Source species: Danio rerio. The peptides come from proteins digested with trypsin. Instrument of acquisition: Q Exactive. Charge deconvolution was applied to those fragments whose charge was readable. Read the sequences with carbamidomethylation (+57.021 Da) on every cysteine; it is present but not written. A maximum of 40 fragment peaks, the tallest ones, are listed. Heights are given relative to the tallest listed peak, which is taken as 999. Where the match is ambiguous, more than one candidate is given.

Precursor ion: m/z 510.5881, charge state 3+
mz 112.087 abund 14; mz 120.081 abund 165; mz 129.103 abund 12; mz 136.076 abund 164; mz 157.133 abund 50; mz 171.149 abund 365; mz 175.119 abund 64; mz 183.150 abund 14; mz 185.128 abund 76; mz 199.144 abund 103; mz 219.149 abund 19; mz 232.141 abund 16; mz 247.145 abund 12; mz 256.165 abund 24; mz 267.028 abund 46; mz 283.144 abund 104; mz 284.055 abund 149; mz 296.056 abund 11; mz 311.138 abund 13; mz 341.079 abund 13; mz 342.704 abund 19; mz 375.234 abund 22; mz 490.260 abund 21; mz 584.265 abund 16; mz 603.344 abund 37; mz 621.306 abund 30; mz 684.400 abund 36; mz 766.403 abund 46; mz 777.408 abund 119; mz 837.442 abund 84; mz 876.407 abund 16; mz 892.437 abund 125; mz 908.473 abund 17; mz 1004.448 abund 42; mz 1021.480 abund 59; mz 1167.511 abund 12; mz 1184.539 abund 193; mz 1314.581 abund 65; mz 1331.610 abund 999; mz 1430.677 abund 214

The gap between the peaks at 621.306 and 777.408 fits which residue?
Between the peaks lies a gap of 156.102, matching arginine (R), for which the residue mass is 156.101.

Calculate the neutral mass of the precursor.
1528.742 Da, the result of (m/z minus 1.00728) times 3.

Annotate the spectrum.
175.119: y1 +R, 232.141: y2 +G, 621.306: y5 +NFQ, 777.408: y6 +R, 892.437: y7 +D, 1021.480: y8 +E, 1184.539: y9 +Y, 1331.610: y10 +F, 1430.677: y11 +V, 199.144: b2 +VV, 1004.448: y8-NH3, 1167.511: y9-NH3, 584.265: y9-NH3^2, 1314.581: y10-NH3, 171.149: a2, 219.149: int(VF-CO), 247.145: int(VF), 283.144: int(FY-CO), 311.138: int(FY), 112.087: immonium R-NH3, 120.081: immonium F, 136.076: immonium Y

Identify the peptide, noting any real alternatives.
VVFYEDRNFQGR [99%]

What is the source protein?
Crystallin, gamma M2d16 isoform X1 (crygm2d16, A0AB32TY76), residues 14 to 25; the same sequence is also encoded elsewhere (other genes: 4).

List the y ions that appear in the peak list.
y1, y2, y5, y6, y7, y8, y9, y10 and y11.

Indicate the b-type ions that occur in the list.
b2.